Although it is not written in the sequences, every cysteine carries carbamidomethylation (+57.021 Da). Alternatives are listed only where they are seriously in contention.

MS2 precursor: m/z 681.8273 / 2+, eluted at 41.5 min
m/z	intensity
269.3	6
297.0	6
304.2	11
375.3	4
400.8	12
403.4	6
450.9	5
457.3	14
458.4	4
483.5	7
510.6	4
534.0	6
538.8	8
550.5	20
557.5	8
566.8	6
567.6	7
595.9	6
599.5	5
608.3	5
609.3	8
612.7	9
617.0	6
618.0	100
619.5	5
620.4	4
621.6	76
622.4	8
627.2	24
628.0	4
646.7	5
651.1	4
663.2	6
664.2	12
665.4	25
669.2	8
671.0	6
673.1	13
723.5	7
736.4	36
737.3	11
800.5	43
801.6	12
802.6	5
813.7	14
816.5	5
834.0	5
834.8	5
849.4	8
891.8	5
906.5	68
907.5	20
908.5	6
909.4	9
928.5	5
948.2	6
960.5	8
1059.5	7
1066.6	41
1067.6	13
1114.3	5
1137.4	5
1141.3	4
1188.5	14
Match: AGPACGLADFVQ[+0.9840]R
Assignment confidence: very high, 99%
Other possibilities: none found
Calculated monoisotopic mass: 1361.6398 Da
Mass error: +0.2 ppm
Share of listed intensity explained: 55%
Residues the ladder does not order: A1-G2, P3-A4
Identified fragments: 304.2 [y2]; 403.4 [y3]; 550.5 [y4]; 665.4 [y5]; 736.4 [y6]; 849.4 [y7]; 906.5 [y8]; 1066.6 [y9]; 534.0 [y9^2]; 618.0 [y11^2]; 457.3 [b5]; 627.2 [b7]; 960.5 [b10]; 1059.5 [b11]; 1188.5 [b12]; 609.3 [b7-H2O]; 269.3 [a4]; 673.1 [precursor-H2O^2]; 458.4 [b5 13C]; 628.0 [b7 13C]; 737.3 [y6 13C]; 907.5 [y8 13C]; 1067.6 [y9 13C]

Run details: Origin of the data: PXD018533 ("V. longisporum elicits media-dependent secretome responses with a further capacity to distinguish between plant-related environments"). The sample originates from Verticillium longisporum. Recorded for this sample: strain: Vl43; material: culture supernatant (exoproteome); medium: simulated xylem medium; time: 4 days in test medium after 4 days pre-culture. Peptides were produced with trypsin as the protease. Acquired on LTQ Orbitrap Velos with CID. Fragment tolerance: 0.5 m/z.